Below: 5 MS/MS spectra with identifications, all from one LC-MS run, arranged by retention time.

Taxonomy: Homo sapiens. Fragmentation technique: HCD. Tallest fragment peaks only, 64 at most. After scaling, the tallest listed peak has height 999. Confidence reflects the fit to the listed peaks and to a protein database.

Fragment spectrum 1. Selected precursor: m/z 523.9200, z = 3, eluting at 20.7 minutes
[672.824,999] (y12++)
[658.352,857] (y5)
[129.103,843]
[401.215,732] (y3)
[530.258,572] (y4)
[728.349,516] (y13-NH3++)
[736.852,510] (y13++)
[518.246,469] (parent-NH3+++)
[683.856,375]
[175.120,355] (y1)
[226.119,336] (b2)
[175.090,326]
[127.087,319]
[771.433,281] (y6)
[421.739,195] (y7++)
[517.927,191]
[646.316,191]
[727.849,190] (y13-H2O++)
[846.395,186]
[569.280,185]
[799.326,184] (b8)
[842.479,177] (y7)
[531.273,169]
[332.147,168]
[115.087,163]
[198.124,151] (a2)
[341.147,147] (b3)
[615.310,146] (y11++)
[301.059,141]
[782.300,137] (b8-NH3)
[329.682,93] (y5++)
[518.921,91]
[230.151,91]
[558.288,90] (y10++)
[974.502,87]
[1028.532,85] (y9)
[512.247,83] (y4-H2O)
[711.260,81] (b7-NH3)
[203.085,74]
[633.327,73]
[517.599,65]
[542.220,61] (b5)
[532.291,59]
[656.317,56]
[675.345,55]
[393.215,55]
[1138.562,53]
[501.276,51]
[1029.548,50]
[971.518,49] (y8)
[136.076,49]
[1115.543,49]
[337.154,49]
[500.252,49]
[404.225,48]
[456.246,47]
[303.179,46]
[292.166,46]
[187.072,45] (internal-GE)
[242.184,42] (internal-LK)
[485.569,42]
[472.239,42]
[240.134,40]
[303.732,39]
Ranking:
- PQDNSGEALKEPER | very strong, 99%
Chemical formula: C64H104N20O26
Stretches of unproven order: P12-E13

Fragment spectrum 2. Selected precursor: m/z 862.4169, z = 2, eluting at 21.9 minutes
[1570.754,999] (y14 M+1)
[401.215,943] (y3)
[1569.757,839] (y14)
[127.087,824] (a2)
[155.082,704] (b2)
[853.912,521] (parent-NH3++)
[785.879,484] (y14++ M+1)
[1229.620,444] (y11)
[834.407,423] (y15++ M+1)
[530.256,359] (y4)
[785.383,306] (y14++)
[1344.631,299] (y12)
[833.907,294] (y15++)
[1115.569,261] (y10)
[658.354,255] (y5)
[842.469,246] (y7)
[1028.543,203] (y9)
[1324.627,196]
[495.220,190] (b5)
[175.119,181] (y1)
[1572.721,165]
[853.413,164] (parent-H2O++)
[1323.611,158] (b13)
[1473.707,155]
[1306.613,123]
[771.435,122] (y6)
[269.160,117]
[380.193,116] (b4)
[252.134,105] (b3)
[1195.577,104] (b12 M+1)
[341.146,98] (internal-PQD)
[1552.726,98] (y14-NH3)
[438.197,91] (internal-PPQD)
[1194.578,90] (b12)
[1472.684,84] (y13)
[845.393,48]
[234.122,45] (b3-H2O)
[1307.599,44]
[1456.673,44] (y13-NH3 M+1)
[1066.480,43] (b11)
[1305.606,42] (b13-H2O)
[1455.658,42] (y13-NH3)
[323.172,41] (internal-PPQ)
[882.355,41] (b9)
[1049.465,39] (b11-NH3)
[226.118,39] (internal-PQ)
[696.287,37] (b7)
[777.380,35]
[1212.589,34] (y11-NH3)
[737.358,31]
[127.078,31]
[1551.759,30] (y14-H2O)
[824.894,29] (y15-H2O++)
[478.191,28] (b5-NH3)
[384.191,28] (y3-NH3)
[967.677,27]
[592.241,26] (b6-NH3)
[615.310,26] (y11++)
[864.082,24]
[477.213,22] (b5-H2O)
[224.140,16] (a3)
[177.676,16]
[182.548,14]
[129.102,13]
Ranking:
- GPPQDNSGEALKEPER | very strong, 99%
Chemical formula: C71H114N22O28
Stretches of unproven order: G8-E9, P14-E15

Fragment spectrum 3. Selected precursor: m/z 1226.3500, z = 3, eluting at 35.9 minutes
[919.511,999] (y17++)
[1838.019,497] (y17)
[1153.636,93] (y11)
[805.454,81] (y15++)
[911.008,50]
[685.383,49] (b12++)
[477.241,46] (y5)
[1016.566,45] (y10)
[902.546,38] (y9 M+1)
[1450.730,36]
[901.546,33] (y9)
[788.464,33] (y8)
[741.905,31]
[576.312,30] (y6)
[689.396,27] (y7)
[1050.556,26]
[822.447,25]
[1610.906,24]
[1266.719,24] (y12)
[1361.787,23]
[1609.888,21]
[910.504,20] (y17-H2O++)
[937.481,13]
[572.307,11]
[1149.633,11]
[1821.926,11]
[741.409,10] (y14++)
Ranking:
- (ac)-FRGTLDPVEKALRDAKLDKSQIHDIVLVGGSTR | strong, 90%
Chemical formula: C161H270N48O50
Stretches of unproven order: F1-L12, R13-K16, L17-D18, S20-Q21, G29-R33

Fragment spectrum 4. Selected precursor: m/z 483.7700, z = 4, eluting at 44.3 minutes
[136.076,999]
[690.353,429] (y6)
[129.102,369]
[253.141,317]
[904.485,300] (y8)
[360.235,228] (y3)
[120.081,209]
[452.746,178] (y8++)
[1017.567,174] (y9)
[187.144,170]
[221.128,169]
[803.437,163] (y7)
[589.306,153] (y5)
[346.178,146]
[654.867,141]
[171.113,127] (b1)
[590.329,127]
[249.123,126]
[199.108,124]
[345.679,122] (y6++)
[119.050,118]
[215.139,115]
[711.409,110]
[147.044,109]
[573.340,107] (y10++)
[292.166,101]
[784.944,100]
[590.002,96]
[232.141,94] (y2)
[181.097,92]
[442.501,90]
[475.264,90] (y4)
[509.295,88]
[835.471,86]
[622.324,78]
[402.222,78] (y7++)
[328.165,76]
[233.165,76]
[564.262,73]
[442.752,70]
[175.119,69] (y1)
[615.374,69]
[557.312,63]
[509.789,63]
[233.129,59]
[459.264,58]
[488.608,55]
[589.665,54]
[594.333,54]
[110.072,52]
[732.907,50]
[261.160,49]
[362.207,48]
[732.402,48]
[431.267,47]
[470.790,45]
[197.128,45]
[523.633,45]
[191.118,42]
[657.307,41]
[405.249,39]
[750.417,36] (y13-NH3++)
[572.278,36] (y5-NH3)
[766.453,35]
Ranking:
- (ac)-KSTGKENKITITNDKGR | very strong, 99%
Chemical formula: C80H142N26O29
Stretches of unproven order: S2-N7

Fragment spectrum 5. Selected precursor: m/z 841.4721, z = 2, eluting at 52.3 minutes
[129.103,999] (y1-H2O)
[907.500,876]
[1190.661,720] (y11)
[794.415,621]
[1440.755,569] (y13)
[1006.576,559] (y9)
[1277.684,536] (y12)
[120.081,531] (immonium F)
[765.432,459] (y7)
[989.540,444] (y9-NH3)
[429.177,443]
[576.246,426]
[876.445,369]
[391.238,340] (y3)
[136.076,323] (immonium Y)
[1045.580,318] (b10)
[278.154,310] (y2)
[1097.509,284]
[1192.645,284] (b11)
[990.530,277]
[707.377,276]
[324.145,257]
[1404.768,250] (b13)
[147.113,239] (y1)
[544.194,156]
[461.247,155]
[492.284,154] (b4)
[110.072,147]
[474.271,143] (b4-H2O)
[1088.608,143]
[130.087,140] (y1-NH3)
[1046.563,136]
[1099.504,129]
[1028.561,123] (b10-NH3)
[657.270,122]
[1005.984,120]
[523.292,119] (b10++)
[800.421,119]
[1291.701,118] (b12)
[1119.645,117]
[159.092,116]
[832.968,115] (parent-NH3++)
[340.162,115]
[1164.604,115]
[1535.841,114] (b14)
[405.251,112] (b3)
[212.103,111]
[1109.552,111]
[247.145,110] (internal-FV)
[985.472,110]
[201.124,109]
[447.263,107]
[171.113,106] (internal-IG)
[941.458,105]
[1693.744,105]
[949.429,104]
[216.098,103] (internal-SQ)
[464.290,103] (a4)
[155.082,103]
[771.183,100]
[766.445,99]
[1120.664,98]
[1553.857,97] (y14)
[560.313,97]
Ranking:
- KLYSPSQIGAFVLMK | very strong, 99%
Chemical formula: C79H128N18O20S
Stretches of unproven order: P5-S6, Q7-I8, G9-A10